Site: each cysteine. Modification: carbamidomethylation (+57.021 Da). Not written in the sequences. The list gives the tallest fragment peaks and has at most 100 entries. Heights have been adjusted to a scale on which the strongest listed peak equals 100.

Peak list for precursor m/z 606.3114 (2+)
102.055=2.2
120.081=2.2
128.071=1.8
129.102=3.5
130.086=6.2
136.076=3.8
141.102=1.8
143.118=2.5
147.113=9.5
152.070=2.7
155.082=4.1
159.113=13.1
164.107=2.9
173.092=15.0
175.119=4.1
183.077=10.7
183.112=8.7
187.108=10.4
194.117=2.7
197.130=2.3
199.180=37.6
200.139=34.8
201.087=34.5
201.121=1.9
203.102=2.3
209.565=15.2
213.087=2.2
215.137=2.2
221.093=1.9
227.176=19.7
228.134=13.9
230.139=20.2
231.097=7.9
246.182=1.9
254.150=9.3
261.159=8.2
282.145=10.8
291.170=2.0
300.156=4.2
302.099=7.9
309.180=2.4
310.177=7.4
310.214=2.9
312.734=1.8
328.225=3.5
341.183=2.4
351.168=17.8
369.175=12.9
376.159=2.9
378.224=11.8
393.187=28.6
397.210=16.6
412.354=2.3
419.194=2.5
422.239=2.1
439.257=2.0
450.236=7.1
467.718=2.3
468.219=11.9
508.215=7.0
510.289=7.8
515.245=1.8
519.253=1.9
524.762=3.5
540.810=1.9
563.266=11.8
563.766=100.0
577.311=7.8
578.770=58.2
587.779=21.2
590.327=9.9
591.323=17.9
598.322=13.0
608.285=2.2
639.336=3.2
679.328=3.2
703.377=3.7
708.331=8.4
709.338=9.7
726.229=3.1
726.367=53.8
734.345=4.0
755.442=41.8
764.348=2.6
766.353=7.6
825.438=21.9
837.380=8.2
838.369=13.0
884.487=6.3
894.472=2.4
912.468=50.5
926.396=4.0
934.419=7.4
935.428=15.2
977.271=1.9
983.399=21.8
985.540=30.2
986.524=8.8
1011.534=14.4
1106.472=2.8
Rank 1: EAVSVSEISYK [99%]
Mods: none
Chemical formula: C53H86N12O20
Theoretical neutral mass: 1210.6081 Da
Backbone bonds with an ion: 9 of 10
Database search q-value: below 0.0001
Species: Liquorilactobacillus hordei
Observed mass: 1210.608 Da
Annotation: 726.367 y6; 912.468 y8; 201.087 b2; 825.438 y7; 397.210 y3; 173.092 a2; 1011.534 y9; 369.175 b4-H2O; 282.145 b3-H2O; 183.077 b2-H2O; 709.338 y6-NH3; 147.113 y1; 510.289 y4; 310.177 y2; 130.086 y1-NH3; 300.156 b3; 136.076 imm. Y; 129.102 y1-H2O; 639.336 y5; 102.055 a1

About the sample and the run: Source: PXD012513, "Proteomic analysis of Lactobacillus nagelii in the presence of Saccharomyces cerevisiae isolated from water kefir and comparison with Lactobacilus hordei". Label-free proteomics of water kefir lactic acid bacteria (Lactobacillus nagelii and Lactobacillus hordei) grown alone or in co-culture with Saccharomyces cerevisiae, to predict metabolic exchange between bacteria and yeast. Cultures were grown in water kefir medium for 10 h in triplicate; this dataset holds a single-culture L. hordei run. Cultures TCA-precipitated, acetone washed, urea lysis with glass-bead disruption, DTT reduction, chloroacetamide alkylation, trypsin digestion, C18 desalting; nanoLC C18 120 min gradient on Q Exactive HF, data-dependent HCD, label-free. The sample: organism: Liquorilactobacillus hordei; strain: TMW 1.1822; material: whole culture cells; treatment: none (single culture); time: 10 hour; medium: water kefir medium. Digestion enzyme: trypsin. Setup: Q Exactive HF, HCD.